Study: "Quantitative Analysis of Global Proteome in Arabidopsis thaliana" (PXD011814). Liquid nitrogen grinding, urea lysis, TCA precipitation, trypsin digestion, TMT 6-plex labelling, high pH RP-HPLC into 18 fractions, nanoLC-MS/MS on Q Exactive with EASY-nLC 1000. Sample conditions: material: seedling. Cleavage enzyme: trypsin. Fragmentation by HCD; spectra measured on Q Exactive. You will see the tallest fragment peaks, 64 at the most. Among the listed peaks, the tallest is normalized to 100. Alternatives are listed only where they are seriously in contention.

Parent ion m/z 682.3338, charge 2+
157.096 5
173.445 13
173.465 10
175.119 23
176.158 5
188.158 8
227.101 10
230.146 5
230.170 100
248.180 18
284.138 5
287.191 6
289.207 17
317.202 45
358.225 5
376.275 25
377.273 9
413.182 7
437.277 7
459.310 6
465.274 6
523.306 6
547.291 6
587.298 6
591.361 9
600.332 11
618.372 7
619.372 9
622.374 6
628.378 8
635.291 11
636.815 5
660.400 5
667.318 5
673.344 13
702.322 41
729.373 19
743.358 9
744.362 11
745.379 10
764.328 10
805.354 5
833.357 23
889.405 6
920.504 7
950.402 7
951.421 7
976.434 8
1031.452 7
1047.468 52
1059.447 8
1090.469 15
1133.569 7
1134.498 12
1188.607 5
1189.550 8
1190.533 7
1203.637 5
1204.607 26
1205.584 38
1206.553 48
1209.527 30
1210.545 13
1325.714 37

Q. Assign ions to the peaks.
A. 175.119: y1+ +R, 635.291: y5+, 764.328: y6+ +E, 950.402: y7+ +W, 1047.468: y8+ +P, 317.202: b1+ +[TMT6plex]-S, 600.332: b3+ +PW, 729.373: b4+ +E, 889.405: b5+ +C[Carbamidomethyl], 976.434: b6+ +S, 1090.469: b7+ +N, 1189.550: b8+ +V, 289.207: a1+, 413.182: PWE internal, 230.170: whole tag

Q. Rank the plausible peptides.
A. [TMT6plex]-SPWEC[Carbamidomethyl]SNVR [near certain, 99%]

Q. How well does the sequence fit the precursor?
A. Calculated m/z: 682.3349; error: -1.7 ppm.

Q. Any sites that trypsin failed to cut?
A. No missed cleavages.

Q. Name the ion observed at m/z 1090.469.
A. The ion b7+ gives the peak at m/z 1090.469; it corresponds to the first 7 residues (SPWECSN), charge 1+.

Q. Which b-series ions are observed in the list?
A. b1, b3, b4, b5, b6, b7 and b8.